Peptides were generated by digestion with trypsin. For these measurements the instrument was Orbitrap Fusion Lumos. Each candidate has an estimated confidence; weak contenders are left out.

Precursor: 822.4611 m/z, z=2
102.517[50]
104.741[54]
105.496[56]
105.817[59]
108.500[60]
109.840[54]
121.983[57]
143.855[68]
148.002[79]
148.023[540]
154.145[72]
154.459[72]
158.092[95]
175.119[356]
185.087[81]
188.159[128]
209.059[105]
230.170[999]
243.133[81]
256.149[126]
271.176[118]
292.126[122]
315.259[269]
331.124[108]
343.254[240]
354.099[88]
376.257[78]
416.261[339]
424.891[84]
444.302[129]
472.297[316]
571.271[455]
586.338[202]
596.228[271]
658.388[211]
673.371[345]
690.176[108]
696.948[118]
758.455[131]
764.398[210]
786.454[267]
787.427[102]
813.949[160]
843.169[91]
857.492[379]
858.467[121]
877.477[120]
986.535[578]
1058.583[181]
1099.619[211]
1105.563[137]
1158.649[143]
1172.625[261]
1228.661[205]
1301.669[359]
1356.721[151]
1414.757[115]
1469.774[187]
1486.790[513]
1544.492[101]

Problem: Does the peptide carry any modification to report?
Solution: Yep: a TMT 6/10/11-plex tag on the N-terminus.

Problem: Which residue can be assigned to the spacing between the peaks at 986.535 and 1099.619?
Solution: That is a gap of 113.084, so it matches leucine or isoleucine (L/I) (residue mass 113.084).

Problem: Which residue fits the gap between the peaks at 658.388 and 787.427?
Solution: The distance between the peaks is 129.039, which fits the residue mass of glutamate (E), 129.043.

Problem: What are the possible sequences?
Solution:
#1 [TMT6plex]-LENSLAELEQLR, 99%

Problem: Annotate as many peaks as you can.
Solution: y1-NH3 158.092, y1 175.119, tag ion 230.170, internal EL 243.133, y2-NH3 271.176, a1 315.259, internal ENS 331.124, b1 343.254, y3 416.261, a2 444.302, b2 472.297, b3 586.338, y5 658.388, b4 673.371, a5 758.455, b5 786.454, y6 787.427, precursor-NH3++ 813.949, b6 857.492, y7 858.467, b7 986.535, y9 1058.583, b8 1099.619, y10 1172.625, b9 1228.661, y11 1301.669, b10 1356.721